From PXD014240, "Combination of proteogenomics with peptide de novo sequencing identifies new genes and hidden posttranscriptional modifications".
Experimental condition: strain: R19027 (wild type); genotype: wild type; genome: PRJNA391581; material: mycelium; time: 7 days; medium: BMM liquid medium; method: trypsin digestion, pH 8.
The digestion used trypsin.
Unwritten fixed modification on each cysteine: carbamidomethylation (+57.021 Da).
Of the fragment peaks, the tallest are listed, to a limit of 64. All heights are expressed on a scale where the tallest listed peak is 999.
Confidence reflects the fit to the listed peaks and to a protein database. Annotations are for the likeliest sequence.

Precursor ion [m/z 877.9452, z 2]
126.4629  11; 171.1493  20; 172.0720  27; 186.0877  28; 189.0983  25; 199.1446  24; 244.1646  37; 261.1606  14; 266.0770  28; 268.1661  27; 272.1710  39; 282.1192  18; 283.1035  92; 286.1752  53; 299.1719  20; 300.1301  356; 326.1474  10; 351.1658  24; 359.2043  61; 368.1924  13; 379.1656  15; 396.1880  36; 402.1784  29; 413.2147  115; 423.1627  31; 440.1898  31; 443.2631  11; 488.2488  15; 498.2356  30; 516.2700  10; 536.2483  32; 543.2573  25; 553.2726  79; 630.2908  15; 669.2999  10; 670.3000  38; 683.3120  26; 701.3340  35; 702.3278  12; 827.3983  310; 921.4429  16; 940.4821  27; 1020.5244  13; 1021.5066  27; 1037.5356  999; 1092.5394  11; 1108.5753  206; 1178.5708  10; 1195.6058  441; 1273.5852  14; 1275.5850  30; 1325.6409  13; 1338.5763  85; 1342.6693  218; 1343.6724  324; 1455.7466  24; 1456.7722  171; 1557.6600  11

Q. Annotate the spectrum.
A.
172.0720 b2
186.0877 internal GQ
261.1606 internal LF
272.1710 y2
282.1192 b3-H2O
283.1035 b3-NH3
299.1719 internal GQL
300.1301 b3
359.2043 y3
396.1880 b4-NH3
413.2147 b4
488.2488 y4
543.2573 b5-NH3
630.2908 b6-NH3
701.3340 b7-NH3
827.3983 y7
940.4821 y8
1020.5244 y9-NH3
1037.5356 y9
1108.5753 y10
1178.5708 y11-NH3
1195.6058 y11
1325.6409 y12-NH3
1342.6693 y12
1343.6724 y12 isotope
1455.7466 y13

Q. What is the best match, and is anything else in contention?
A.
* NGQLFSAPLPNQESPR: 0.99

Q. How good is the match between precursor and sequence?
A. That is an error of +0.6 ppm, since the calculated m/z is 877.9446.

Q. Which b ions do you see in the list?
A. b2, b3 and b4.

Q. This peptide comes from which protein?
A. Methyltransferase (SMACR_12778, A0A8S8ZUW1), residues 75 to 90.